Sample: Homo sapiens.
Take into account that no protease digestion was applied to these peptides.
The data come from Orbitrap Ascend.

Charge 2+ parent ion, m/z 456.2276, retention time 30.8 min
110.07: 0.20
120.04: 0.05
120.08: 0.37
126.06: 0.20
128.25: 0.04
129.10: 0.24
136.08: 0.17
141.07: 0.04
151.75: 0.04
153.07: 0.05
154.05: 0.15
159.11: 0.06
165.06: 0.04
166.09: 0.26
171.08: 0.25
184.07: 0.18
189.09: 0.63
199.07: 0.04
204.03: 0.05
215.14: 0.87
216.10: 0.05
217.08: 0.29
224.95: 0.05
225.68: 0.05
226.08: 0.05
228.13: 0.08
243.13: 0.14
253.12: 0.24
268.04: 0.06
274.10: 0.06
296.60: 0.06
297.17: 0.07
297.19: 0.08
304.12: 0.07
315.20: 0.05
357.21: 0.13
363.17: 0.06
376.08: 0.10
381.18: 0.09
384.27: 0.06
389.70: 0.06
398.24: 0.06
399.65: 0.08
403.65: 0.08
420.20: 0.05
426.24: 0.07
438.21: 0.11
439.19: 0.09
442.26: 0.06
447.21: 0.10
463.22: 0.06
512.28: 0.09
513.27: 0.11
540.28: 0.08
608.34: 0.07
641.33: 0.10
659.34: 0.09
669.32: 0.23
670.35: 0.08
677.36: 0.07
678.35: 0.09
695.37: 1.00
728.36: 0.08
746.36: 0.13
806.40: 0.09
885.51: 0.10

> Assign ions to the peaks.
y1 +F: 166.09
y2 +S: 253.12
y3 +Q: 381.18
y5 +KV: 608.34
y6 +S: 695.37
b2 +SE: 217.08
b3 +S: 304.12
b6 +KVQ: 659.34
b7 +S: 746.36
y3-H2O: 363.17
y4-NH3: 463.22
y6-H2O: 677.36
y6-NH3: 678.35
y7-H2O: 806.40
b2-H2O: 199.07
b5-H2O: 513.27
b6-H2O: 641.33
b7-H2O: 728.36
a2: 189.09
int. QS: 216.10
int. VQ: 228.13
int. SKV-H2O: 297.19
int. SKV: 315.20
immonium F: 120.08

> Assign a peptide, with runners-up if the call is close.
SESKVQSF [near certain, 99%]

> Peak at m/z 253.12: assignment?
At m/z 253.12 the ion is y2, which denotes the last 2 residues (SF), charge 1+.